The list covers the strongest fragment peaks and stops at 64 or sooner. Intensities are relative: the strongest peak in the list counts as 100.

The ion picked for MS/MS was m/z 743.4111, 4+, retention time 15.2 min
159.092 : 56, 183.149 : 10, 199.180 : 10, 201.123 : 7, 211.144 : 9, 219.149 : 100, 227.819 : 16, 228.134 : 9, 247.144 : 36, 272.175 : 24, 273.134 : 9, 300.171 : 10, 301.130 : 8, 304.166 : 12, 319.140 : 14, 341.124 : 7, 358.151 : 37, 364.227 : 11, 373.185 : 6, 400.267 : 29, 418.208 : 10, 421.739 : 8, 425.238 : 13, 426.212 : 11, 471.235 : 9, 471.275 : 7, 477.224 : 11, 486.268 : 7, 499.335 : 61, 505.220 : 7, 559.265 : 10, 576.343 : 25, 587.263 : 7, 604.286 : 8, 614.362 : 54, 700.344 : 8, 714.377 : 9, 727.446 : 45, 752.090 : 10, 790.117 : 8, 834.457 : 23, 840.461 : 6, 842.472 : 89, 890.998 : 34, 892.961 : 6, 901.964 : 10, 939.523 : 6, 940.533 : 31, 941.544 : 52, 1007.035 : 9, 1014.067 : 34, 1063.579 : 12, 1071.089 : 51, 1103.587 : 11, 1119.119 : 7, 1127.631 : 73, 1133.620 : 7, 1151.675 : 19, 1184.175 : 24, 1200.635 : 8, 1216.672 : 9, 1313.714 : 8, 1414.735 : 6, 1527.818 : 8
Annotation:
| m/z | ion |
|---|---|
| 400.267 | y3 |
| 499.335 | y4 |
| 614.362 | y5 |
| 727.446 | y6 |
| 364.227 | y6++ |
| 842.472 | y7 |
| 421.739 | y7++ |
| 941.544 | y8 |
| 471.275 | y8++ |
| 1151.675 | y10 |
| 576.343 | y10++ |
| 834.457 | y15++ |
| 890.998 | y16++ |
| 940.533 | y17++ |
| 1014.067 | y18++ |
| 1071.089 | y19++ |
| 1127.631 | y20++ |
| 752.090 | y20+++ |
| 1184.175 | y21++ |
| 247.144 | b2 |
| 304.166 | b3 |
| 418.208 | b4 |
| 604.286 | b5 |
| 1119.119 | y20-NH3++ |
| 587.263 | b5-NH3 |
| 700.344 | b6-NH3 |
| 901.964 | b16-NH3++ |
| 1007.035 | b18-NH3++ |
| 219.149 | a2 |
| 183.149 | internal PL-CO |
| 211.144 | internal PL |
| 228.134 | internal LN |
| 272.175 | internal WI-CO |
| 273.134 | internal NW-CO |
| 300.171 | internal WI |
| 301.130 | internal NW |
| 319.140 | internal FGN |
| 358.151 | internal GNW |
| 373.185 | internal RDT |
| 425.238 | internal PLVD |
| 471.235 | internal GNWI |
| 505.220 | internal FGNW |
| 159.092 | W immonium |
Proposed sequence: VFGNWILNFVLGRDTSPLVDLDVPRK (confidence 99%)
Formula: C138H216N36O37
Calculated monoisotopic mass: 2969.6127 Da
Matched intensity: 86%
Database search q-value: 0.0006
Neutral mass: 2969.615 Da

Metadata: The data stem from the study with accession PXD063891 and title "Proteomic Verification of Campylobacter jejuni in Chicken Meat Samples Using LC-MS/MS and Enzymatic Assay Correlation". The sample: material: bacterial colonies isolated from retail chicken meat; medium: selective agar, microaerobic, 37 °C; extract: whole-cell lysate, in-gel trypsin digest. Proteins were cut into peptides with trypsin. The experiment used Orbitrap Exploris 240 as its mass spectrometer.